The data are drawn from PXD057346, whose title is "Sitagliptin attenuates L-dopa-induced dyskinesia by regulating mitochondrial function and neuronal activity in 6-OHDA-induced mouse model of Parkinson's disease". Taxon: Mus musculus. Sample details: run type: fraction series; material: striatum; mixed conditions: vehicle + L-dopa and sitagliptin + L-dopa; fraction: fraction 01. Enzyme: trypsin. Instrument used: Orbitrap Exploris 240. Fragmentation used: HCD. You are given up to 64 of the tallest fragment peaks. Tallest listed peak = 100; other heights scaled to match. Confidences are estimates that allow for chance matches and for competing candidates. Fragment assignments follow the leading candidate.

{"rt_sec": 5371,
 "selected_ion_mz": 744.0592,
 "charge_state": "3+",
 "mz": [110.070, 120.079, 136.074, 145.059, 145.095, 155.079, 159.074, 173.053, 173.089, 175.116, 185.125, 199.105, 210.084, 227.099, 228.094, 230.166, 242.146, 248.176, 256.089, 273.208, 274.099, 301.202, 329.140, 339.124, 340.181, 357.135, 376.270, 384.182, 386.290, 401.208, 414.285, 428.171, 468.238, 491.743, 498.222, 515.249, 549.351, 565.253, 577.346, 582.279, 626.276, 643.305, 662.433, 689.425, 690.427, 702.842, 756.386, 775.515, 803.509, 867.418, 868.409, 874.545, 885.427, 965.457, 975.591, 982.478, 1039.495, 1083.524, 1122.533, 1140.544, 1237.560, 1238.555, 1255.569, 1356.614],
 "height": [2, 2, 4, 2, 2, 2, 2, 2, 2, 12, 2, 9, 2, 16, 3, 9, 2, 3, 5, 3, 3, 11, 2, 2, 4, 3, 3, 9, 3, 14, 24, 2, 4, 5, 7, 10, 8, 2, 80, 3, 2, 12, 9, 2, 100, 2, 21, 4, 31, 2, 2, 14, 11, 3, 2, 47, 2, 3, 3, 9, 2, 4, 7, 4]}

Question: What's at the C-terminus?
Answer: Arginine (R)

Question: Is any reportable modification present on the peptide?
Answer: Affirmative: a TMT 6/10/11-plex tag on the N-terminus and deamidation on N8.

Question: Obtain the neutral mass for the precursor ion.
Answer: Multiplying (m/z − 1.00728) by 3 gives a neutral mass of 2229.156 Da.

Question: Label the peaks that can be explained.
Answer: {"175.116": "y1 +R", "401.208": "y3 +PE", "515.249": "y4 +N", "643.305": "y5 +Q", "756.386": "y6 +L", "885.427": "y7 +E", "982.478": "y8 +P", "491.743": "y8++", "1083.524": "y9 +T", "1140.544": "y10 +G", "1255.569": "y11 +N(deam)", "1356.614": "y12 +T", "301.202": "b1 +(tmt)-A", "414.285": "b2 +L", "577.346": "b3 +Y", "690.427": "b4 +L", "803.509": "b5 +I", "874.545": "b6 +A", "975.591": "b7 +T", "384.182": "y3-NH3", "498.222": "y4-NH3", "626.276": "y5-NH3", "867.418": "y7-H2O", "868.409": "y7-NH3", "965.457": "y8-NH3", "1122.533": "y10-H2O", "1237.560": "y11-H2O", "1238.555": "y11-NH3", "273.208": "a1", "386.290": "a2", "549.351": "a3", "662.433": "a4", "775.515": "a5", "145.059": "internal-N(deam)G-CO", "145.095": "internal-AT-CO", "155.079": "internal-AT-H2O", "159.074": "internal-GT", "173.053": "internal-N(deam)G", "173.089": "internal-AT", "185.125": "internal-IA", "199.105": "internal-TP", "227.099": "internal-PE", "242.146": "internal-LQ", "256.089": "internal-TN(deam)G-H2O", "274.099": "internal-TN(deam)G", "340.181": "internal-PEL", "468.238": "internal-PELQ", "582.279": "internal-PELQN", "136.074": "imm Y", "230.166": "cleaved tag"}

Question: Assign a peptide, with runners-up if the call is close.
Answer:
- (tmt)-ALYLIATN(deam)GTPELQNPER 99%

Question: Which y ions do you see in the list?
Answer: y1, y3, y4, y5, y6, y7, y8, y9, y10, y11 and y12.